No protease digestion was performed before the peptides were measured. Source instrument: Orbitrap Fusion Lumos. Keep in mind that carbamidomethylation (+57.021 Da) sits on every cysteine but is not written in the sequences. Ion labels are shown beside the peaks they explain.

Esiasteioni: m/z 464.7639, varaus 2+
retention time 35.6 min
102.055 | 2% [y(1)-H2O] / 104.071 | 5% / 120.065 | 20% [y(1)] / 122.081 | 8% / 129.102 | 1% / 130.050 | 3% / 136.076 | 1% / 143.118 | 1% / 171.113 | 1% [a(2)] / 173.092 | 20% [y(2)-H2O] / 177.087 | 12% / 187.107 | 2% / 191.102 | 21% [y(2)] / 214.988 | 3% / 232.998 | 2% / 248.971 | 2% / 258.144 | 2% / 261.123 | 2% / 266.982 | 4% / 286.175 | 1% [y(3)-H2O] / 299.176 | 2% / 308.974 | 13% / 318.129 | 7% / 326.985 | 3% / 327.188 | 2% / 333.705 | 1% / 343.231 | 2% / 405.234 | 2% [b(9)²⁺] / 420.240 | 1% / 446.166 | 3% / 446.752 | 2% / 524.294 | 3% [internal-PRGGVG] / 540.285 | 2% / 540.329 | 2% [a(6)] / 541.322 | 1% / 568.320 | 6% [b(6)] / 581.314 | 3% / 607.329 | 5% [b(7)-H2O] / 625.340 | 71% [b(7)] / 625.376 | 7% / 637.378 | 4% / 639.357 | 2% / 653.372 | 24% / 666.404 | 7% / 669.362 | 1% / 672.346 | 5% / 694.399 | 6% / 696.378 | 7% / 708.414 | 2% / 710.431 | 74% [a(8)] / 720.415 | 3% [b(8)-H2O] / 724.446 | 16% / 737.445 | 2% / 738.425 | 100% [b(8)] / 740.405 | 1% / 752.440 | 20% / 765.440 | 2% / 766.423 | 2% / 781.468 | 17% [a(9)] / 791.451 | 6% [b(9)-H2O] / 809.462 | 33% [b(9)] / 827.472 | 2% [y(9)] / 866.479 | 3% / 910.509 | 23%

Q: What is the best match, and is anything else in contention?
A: TPRGGVGIAT
Conf.: secure

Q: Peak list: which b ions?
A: b6, b7, b8 and b9.

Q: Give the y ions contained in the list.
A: y1, y2 and y9.

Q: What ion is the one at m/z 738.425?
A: m/z 738.425 is b(8): the first 8 residues (TPRGGVGI), charge 1+.